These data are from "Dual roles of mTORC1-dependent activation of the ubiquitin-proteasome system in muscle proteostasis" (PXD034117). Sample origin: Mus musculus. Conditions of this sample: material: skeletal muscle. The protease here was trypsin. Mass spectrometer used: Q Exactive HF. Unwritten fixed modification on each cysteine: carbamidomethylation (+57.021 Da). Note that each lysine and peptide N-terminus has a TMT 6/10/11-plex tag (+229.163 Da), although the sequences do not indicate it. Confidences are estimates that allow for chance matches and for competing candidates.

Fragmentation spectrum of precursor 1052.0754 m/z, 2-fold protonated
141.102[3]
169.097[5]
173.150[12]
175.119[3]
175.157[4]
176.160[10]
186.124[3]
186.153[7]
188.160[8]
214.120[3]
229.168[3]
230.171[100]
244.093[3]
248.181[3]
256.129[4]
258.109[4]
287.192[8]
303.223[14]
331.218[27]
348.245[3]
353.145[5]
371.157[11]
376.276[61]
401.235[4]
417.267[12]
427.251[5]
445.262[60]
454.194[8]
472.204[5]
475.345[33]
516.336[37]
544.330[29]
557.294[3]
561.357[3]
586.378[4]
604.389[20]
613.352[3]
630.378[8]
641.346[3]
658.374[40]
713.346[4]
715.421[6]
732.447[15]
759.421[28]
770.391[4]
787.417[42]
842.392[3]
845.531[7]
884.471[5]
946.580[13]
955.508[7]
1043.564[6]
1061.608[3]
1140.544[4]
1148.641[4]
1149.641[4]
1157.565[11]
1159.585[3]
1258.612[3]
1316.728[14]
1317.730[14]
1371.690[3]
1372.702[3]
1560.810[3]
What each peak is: y(1) +K (376.28) | y(2) +V (475.35) | y(3) +E (604.39) | y(4) +Q (732.45) | y(5) +L (845.53) | y(6) +T (946.58) | y(7) +D (1061.61) | y(8) +S (1148.64) | y(10) +PA (1316.73) | b(1) +T (331.22) | b(2) +N (445.26) | b(3) +V (544.33) | b(4) +N (658.37) | b(5) +E (787.42) | b(6) +P (884.47) | b(7) +A (955.51) | b(9) +SD (1157.57) | b(10) +T (1258.61) | b(11) +L (1371.69) | y(3)-H2O (586.38) | y(4)-NH3 (715.42) | b(2)-H2O (427.25) | b(4)-NH3 (641.35) | b(5)-NH3 (770.39) | b(9)-NH3 (1140.54) | a(1) (303.22) | a(2) (417.27) | a(3) (516.34) | a(4) (630.38) | a(5) (759.42) | p-NH3(2+) (1043.56) | int. PA-CO (141.10) | int. PA (169.10) | int. NV-CO (186.12) | int. NV (214.12) | int. NE (244.09) | int. PAS (256.13) | int. QE (258.11) | int. PASD (371.16) | int. PASDT (472.20) | intact tag (230.17) | y(8) isotope (1149.64) | y(10) isotope (1317.73) | b(11) isotope (1372.70)
Matches:
  TNVNEPASDTLQEVK (0.99)
Monoisotopic mass: 2102.1261 Da
Intensity explained: 88%
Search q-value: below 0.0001
Taxon: Mus musculus
Observed mass: 2102.136 Da
Order not shown by the fragments: none